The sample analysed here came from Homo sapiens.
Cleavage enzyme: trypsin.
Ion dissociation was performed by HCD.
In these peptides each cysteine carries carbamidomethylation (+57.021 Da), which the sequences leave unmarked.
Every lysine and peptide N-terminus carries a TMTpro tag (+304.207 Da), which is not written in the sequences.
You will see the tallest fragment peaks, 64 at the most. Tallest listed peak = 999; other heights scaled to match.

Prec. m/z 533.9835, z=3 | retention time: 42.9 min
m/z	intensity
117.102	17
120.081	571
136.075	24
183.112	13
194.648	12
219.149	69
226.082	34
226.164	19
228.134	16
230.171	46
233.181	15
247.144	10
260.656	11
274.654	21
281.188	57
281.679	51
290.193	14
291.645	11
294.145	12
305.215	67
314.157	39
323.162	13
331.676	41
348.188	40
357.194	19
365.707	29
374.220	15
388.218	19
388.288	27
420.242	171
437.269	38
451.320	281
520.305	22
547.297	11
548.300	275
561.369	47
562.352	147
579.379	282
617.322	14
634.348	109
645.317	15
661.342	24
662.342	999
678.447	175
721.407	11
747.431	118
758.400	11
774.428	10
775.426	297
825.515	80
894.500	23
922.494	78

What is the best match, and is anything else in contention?
DQNIFVQK (0.99)

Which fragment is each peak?
Imm-F 120.08
int FV-CO 219.15
y1^2+ 226.16
int NI 228.13
int FV 247.14
y2-NH3^2+ 281.68
y2^2+ 290.19
whole tag 305.22
b1 420.24
y1 451.32
a2 520.31
b2 548.30
y2-H2O 561.37
y2-NH3 562.35
y2 579.38
a3 634.35
b3-NH3 645.32
b3 662.34
y3 678.45
a4 747.43
b4-NH3 758.40
b4 775.43
y4 825.52
a5 894.50
b5 922.49

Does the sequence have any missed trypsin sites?
No, none.

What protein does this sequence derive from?
Biliverdin reductase A (BLVRA, P53004), residues 254 to 261.

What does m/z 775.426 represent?
m/z: 775.426 | Ion: b4 | Description: the first 4 residues (DQNI), charge 1+

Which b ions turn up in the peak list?
b1, b2, b3, b4 and b5.